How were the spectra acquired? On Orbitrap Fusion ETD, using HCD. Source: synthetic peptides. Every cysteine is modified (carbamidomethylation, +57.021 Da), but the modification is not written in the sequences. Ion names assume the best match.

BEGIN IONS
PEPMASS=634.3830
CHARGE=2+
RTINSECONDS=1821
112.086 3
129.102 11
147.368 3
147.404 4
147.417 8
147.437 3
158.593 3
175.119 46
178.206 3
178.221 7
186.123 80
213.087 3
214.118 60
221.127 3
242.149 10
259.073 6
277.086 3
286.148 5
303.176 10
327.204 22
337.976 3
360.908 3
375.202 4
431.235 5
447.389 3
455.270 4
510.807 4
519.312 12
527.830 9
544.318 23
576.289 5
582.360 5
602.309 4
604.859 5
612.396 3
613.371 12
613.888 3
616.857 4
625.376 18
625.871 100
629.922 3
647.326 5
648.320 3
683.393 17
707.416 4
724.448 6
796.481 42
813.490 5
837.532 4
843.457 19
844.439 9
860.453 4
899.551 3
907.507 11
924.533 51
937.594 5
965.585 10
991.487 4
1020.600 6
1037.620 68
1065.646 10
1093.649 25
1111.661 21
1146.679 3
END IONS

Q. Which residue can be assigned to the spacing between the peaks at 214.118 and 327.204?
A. The interval measures 113.086 and matches leucine or isoleucine (L/I), residue mass 113.084.

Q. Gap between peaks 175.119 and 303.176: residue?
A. The residue mass of glutamine (Q) is 128.059, which matches the gap of 128.057.

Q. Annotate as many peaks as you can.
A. 112.086 (R-17 immonium), 175.119 (y(1)), 186.123 (a(2)), 214.118 (b(2)), 242.149 (internal LQ), 286.148 (y(2)-17), 303.176 (y(2)), 327.204 (b(3)), 431.235 (y(3)), 519.312 (y(8)-17(2+)), 527.830 (y(8)(2+)), 544.318 (y(4)), 625.376 (prec-18(2+)), 625.871 (prec-17(2+)), 683.393 (y(5)-17), 707.416 (b(6)-17), 724.448 (b(6)), 796.481 (y(6)-17), 813.490 (y(6)), 837.532 (b(7)), 924.533 (y(7)-17), 937.594 (a(8)), 965.585 (b(8)), 1037.620 (y(8)-17), 1065.646 (a(9)), 1093.649 (b(9))

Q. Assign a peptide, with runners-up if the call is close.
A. NVLQLRLQQR
Est. probability: 0.99